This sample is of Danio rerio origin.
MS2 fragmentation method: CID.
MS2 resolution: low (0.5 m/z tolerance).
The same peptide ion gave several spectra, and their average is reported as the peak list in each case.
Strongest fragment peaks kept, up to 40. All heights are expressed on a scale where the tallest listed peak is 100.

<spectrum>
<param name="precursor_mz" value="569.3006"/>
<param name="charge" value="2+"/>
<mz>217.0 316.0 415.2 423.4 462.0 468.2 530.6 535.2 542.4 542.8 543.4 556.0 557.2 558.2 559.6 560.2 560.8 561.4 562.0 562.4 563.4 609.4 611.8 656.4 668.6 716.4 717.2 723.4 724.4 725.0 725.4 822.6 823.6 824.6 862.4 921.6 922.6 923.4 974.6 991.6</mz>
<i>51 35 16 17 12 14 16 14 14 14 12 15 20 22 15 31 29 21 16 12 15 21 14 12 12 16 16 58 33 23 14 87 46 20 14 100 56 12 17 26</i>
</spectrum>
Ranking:
* SEVVNWYLK (high)
Elemental formula: C54H80N12O15 | Bonds covered: 6 of 8 | Residues whose order the peaks leave open: S1-E2, Y7-L8
Peak labels: y7 921.6 | y6 822.6 | y5 723.4 | y7 M+1 922.6 | b2 217.0 | y6 M+1 823.6 | b3 316.0 | y5 M+1 724.4 | p-H2O^2+ 560.2 | b8 991.6 | y4 609.4 | b8-NH3 974.6 | y3 423.4 | b4 415.2